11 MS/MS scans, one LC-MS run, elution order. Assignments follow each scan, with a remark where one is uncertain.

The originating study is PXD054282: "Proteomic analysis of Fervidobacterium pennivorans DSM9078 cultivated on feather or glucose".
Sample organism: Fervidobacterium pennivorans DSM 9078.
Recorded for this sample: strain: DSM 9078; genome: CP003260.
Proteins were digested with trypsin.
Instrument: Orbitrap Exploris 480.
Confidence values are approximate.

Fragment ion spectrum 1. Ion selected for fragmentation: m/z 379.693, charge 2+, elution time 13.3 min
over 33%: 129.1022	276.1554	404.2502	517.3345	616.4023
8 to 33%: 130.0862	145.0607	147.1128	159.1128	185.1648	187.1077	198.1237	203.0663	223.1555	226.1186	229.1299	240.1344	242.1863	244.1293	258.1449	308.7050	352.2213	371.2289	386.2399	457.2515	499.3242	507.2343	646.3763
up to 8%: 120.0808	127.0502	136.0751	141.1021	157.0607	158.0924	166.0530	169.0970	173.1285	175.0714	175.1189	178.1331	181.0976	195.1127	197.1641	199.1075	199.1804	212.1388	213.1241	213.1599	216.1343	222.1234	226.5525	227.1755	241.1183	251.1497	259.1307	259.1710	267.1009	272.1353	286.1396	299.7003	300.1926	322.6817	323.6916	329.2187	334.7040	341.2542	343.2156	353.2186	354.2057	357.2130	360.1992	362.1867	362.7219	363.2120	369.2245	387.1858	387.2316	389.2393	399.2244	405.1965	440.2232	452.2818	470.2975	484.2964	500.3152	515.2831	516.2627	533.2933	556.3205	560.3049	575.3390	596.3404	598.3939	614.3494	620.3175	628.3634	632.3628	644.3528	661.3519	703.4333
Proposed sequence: SDVPANR (very low)
Interpreted peaks:
- 158.0924: y1-17
- 175.0714: a2
- 175.1189: y1
- 203.0663: b2
- 229.1299: y4^2+
- 272.1353: y2-17
- 360.1992: y3
- 440.2232: y4-17
- 457.2515: y4
- 556.3205: y5

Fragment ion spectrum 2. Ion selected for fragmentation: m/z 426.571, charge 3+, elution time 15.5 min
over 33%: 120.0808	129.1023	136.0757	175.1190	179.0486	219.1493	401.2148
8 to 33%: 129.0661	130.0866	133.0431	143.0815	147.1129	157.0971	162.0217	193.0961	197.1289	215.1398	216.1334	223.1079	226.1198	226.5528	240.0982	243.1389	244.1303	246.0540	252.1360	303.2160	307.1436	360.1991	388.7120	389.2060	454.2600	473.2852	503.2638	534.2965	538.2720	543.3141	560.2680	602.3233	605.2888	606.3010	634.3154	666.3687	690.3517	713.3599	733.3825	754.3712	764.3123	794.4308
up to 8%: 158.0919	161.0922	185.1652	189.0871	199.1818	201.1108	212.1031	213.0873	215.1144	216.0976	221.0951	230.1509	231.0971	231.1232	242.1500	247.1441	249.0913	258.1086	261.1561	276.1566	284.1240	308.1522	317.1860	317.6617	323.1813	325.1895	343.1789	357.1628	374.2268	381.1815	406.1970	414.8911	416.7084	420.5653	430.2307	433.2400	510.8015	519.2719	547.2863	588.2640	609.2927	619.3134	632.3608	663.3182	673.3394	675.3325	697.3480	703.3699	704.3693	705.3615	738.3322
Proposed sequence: EQILQKHPER (very high)
Mods: none; Calculated mass: 1276.6888 Da; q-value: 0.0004; Order not fixed by the main ion series: E1-Q2, P8-E9
Interpreted peaks:
- 158.0919: y1-17
- 175.1190: y1
- 201.1108: y3^2+
- 240.0982: b2-18
- 258.1086: b2
- 388.7120: y6-18^2+
- 389.2060: y6-17^2+
- 401.2148: y3
- 420.5653: prec-18^3+
- 454.2600: y7^2+
- 510.8015: y8^2+
- 538.2720: y4
- 666.3687: y5
- 794.4308: y6

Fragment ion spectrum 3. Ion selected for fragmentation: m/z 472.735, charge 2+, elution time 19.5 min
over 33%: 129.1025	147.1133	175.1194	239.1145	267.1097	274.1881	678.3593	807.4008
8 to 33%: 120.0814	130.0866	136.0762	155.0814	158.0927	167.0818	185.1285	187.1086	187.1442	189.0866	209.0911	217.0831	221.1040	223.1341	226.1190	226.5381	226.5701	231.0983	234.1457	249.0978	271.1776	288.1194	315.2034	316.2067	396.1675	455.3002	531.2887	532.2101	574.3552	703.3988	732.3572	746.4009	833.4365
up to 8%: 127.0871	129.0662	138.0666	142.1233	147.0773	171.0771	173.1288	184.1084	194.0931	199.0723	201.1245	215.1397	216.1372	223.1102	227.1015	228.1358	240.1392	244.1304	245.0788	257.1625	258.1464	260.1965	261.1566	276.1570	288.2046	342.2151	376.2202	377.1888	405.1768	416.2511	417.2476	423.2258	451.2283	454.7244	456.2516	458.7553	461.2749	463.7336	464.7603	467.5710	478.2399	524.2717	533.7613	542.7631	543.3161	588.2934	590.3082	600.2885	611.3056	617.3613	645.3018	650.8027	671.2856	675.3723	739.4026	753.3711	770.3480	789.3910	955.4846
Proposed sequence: HEFGAEVR (very high)
Mods: none; Calculated mass: 943.4512 Da; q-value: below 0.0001; Order not fixed by the main ion series: G4-E6
Interpreted peaks:
- 120.0814: immonium F
- 158.0927: y1-17
- 175.1194: y1
- 227.1015: b4-18^2+
- 239.1145: a2
- 249.0978: b2-18
- 257.1625: y2-17
- 267.1097: b2
- 274.1881: y2
- 396.1675: b3-18
- 405.1768: internal EFGA
- 463.7336: prec-18^2+
- 531.2887: y5
- 671.2856: b6
- 678.3593: y6
- 770.3480: b7
- 789.3910: y7-18
- 807.4008: y7

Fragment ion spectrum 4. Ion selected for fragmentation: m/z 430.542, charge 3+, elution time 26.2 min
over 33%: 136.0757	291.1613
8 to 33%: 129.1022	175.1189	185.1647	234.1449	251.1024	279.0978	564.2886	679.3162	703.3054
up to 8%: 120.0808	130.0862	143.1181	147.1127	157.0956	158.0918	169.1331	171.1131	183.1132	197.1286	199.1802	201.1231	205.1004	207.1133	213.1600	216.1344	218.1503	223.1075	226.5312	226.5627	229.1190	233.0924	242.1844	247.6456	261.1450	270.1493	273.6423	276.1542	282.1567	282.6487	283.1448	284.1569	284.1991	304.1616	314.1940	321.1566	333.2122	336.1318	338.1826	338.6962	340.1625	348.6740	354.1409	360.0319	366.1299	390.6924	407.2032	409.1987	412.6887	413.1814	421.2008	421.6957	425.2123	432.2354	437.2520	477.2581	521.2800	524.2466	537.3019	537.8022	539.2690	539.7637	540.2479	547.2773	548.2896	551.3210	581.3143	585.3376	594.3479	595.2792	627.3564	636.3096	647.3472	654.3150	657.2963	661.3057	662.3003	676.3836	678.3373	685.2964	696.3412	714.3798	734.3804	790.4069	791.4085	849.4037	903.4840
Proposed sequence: SEHLGAEEVYR (moderate)
Interpreted peaks:
- 136.0757: immonium Y
- 158.0918: y1-17
- 175.1189: y1
- 321.1566: y2-17
- 336.1318: b3-18
- 338.1826: y2
- 354.1409: b3
- 437.2520: y3
- 524.2466: b5
- 595.2792: b6

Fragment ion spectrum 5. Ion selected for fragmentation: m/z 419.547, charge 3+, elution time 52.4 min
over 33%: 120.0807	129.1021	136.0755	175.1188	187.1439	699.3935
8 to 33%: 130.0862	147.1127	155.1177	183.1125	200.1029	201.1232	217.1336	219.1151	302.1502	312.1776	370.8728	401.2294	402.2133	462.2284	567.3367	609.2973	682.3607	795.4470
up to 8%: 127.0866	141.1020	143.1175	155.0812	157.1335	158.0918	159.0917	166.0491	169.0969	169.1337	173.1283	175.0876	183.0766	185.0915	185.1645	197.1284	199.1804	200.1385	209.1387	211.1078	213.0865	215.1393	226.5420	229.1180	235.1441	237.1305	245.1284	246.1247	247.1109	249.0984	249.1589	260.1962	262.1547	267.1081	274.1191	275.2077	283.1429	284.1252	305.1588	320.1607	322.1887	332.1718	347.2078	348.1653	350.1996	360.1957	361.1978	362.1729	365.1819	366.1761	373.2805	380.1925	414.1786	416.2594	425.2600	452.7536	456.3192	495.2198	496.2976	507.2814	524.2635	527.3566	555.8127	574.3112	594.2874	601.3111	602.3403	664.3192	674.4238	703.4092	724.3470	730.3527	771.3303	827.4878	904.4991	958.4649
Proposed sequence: AQVDLEHVW(diox)K (low)
Interpreted peaks:
- 129.1021: y1-18
- 130.0862: y1-17
- 147.1127: y1
- 159.0917: immonium W
- 183.0766: b2-17
- 200.1029: b2
- 320.1607: y7^3+
- 365.1819: y2
- 601.3111: y4
- 730.3527: y5
- 958.4649: y7

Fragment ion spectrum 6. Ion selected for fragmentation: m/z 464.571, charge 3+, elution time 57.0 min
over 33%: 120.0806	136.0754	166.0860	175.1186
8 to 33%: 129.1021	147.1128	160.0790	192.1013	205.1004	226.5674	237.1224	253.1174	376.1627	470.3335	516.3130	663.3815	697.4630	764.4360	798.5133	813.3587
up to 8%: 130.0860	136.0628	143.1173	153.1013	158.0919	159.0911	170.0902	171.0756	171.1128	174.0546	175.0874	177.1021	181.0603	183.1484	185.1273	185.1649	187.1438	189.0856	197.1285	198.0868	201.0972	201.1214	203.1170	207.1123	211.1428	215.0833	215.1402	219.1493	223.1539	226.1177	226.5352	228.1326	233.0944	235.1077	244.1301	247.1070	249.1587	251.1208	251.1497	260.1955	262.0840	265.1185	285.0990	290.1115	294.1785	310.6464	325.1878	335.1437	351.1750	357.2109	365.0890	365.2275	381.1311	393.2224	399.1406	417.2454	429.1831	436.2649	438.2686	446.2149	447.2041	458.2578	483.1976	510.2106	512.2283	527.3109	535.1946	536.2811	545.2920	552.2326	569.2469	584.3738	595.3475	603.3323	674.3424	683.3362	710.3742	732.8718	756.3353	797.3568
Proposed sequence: NM(ox)HIGIDKITSF (very high)
Mods: oxidation on M2; Calculated mass: 1390.6915 Da; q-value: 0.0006; Order not fixed by the main ion series: N1-M2, K8-T10
Interpreted peaks:
- 120.0806: immonium F
- 166.0860: y1
- 198.0868: b2-64
- 235.1077: y2-18
- 253.1174: y2
- 262.0840: b2
- 335.1437: b3-64
- 357.2109: internal IDK
- 381.1311: b3-18
- 399.1406: b3
- 458.2578: internal DKIT
- 512.2283: b4
- 569.2469: b5
- 595.3475: y5
- 710.3742: y6
- 797.3568: b7

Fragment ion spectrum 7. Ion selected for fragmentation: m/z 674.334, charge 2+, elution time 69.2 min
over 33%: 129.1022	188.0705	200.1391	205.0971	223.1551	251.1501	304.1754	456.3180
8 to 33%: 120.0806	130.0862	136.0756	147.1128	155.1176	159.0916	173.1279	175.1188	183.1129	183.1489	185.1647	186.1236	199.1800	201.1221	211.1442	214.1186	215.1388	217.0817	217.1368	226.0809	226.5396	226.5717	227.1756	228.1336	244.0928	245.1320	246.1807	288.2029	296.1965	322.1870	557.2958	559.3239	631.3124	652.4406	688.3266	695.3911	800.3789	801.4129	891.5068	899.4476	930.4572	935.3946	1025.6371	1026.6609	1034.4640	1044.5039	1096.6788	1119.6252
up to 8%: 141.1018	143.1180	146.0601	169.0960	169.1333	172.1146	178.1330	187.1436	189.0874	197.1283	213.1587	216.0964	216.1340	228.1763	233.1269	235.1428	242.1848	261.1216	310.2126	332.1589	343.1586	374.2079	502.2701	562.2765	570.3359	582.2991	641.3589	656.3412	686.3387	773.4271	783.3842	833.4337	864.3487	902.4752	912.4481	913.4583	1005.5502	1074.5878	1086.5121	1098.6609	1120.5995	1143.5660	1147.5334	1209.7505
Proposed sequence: MLKEEGIENVW (high)
Mods: none; Calculated mass: 1346.6540 Da; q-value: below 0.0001; Order not fixed by the main ion series: M1-L2, K3-E4
Interpreted peaks:
- 159.0916: immonium W
- 205.0971: y1
- 217.1368: a2
- 245.1320: b2
- 502.2701: b4
- 631.3124: b5
- 688.3266: b6
- 773.4271: a7
- 801.4129: b7
- 912.4481: b8-18
- 930.4572: b8
- 1044.5039: b9
- 1086.5121: y9-17
- 1143.5660: b10

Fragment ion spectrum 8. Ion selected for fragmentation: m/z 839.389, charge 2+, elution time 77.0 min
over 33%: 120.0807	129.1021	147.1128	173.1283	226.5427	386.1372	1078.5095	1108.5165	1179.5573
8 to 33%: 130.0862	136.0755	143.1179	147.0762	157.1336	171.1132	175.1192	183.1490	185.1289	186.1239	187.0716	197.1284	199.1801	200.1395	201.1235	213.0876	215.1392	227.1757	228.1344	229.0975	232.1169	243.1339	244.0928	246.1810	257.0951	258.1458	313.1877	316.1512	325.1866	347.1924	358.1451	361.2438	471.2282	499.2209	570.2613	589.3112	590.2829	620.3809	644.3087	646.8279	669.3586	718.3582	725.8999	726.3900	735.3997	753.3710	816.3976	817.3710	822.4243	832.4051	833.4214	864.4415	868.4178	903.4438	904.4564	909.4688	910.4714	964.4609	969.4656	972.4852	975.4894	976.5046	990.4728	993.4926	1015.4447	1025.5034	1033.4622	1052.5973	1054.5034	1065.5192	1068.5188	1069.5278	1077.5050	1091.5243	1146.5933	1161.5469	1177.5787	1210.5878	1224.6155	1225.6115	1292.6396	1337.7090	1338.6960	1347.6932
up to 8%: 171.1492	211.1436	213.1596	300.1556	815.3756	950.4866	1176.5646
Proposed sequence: C(pyrocam)LEIADEEDMKTIK (moderate)
Interpreted peaks:
- 129.1021: y1-18
- 130.0862: y1-17
- 147.1128: y1
- 229.0975: a2
- 257.0951: b2
- 300.1556: internal IAD
- 358.1451: a3
- 361.2438: y3
- 386.1372: b3
- 471.2282: a4
- 499.2209: b4
- 570.2613: b5
- 590.2829: y10^2+
- 620.3809: y5
- 646.8279: y11^2+
- 735.3997: y6
- 864.4415: y7
- 975.4894: y8-18
- 993.4926: y8
- 1108.5165: y9
- 1161.5469: y10-18
- 1179.5573: y10
- 1292.6396: y11

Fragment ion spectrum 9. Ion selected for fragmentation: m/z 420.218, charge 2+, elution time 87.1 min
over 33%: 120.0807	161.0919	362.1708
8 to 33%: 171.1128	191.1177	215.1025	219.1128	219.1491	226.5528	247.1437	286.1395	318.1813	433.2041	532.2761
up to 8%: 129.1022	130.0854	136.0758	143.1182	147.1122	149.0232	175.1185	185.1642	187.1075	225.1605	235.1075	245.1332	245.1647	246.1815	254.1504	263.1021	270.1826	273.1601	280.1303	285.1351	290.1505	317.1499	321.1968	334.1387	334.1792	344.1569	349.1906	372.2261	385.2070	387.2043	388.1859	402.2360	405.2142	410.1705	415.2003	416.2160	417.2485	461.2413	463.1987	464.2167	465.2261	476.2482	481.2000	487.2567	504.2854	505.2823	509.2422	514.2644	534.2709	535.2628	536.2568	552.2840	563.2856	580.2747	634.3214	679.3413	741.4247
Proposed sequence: VFDVAFAA (high)
Mods: none; Calculated mass: 838.4225 Da; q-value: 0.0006; Order not fixed by the main ion series: V1-F2
Interpreted peaks:
- 120.0807: immonium F
- 143.1182: internal VA-28
- 161.0919: y2
- 171.1128: internal VA
- 187.1075: internal DV-28
- 191.1177: internal AF-28
- 215.1025: internal DV
- 219.1128: internal AF
- 219.1491: a2
- 235.1075: internal FD-28
- 247.1437: b2
- 263.1021: internal FD
- 286.1395: internal DVA
- 290.1505: y3-18
- 318.1813: internal VAF
- 334.1792: a3
- 344.1569: b3-18
- 362.1708: b3
- 461.2413: b4
- 514.2644: b5-18
- 532.2761: b5
- 679.3413: b6

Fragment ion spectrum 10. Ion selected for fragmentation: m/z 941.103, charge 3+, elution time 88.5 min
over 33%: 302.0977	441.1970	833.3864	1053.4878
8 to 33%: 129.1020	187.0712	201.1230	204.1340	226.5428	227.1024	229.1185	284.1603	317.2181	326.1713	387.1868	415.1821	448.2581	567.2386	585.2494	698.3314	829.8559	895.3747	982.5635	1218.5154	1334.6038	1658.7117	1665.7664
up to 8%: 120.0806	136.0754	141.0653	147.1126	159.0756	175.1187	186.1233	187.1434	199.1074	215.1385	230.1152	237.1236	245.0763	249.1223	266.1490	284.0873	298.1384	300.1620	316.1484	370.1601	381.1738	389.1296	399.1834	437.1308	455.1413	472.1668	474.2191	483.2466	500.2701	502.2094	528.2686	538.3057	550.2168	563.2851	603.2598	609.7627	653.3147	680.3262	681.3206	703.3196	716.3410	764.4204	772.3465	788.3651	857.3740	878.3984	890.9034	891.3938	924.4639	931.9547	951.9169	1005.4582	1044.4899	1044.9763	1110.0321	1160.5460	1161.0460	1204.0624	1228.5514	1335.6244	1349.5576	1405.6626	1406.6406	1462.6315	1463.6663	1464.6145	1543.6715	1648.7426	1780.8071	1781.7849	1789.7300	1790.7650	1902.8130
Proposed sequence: GEDLSTIPEVDPYAGQRDWEDMIGK (very high)
Mods: none; Calculated mass: 2820.2912 Da; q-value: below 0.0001; Order not fixed by the main ion series: G1-E2, P8-V10, P12-Y13, G15-D18, W19-E20
Interpreted peaks:
- 129.1020: y1-18
- 136.0754: immonium Y
- 147.1126: y1
- 159.0756: a2
- 186.1233: y2-18
- 187.0712: b2
- 187.1434: internal TI-28
- 199.1074: internal PE-28
- 201.1230: internal LS
- 204.1340: y2
- 215.1385: internal TI
- 227.1024: internal PE
- 229.1185: internal DL
- 245.0763: internal ED
- 284.0873: b3-18
- 298.1384: internal DLS-18
- 302.0977: b3
- 316.1484: internal DLS
- 317.2181: y3
- 326.1713: internal PEV
- 387.1868: a4
- 415.1821: b4
- 441.1970: internal PEVD
- 448.2581: y4
- 474.2191: a5
- 502.2094: b5
- 563.2851: y5
- 585.2494: b6-18
- 603.2598: b6
- 698.3314: b7-18
- 716.3410: b7
- 833.3864: y14^2+
- 878.3984: y7
- 890.9034: y15^2+
- 1044.9763: y18-17^2+
- 1053.4878: y18^2+
- 1110.0321: y19^2+
- 1160.5460: y20^2+
- 1161.0460: y20^2+ M+1
- 1204.0624: y21^2+
- 1334.6038: y11
- 1405.6626: y12
- 1648.7426: y14-17
- 1665.7664: y14
- 1780.8071: y15

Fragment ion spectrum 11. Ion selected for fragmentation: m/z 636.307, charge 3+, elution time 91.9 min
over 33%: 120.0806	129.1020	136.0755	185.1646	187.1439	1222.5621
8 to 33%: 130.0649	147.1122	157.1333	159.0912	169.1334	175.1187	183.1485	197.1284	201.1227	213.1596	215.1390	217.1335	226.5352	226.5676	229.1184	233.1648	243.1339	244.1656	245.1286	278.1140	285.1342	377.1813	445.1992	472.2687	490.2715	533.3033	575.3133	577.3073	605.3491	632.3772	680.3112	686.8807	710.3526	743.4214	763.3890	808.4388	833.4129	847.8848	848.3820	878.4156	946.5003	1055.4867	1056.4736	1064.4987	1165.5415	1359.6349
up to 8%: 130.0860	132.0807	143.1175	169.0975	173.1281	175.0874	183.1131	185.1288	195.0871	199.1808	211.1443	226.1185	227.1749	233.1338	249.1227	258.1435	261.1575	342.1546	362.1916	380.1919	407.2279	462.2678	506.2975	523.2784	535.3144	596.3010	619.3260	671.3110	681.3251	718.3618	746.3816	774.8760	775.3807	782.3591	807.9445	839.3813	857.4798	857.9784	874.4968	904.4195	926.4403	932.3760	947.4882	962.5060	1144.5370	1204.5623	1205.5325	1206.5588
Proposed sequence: VLMGFHGTWDWSW(ox)IR (moderate)
Interpreted peaks:
- 120.0806: immonium F
- 159.0912: immonium W
- 175.1187: y1
- 185.1646: a2
- 213.1596: b2
- 342.1546: internal GFH
- 472.2687: y3-18
- 490.2715: y3
- 577.3073: y4
- 671.3110: y10-18^2+
- 680.3112: y10^2+
- 763.3890: y5
- 782.3591: y12^2+
- 847.8848: y13^2+
- 848.3820: y13^2+ M+1
- 878.4156: y6
- 904.4195: y14^2+
- 1064.4987: y7
- 1144.5370: b10
- 1165.5415: y8
- 1204.5623: y9-18
- 1205.5325: y9-17
- 1222.5621: y9
- 1359.6349: y10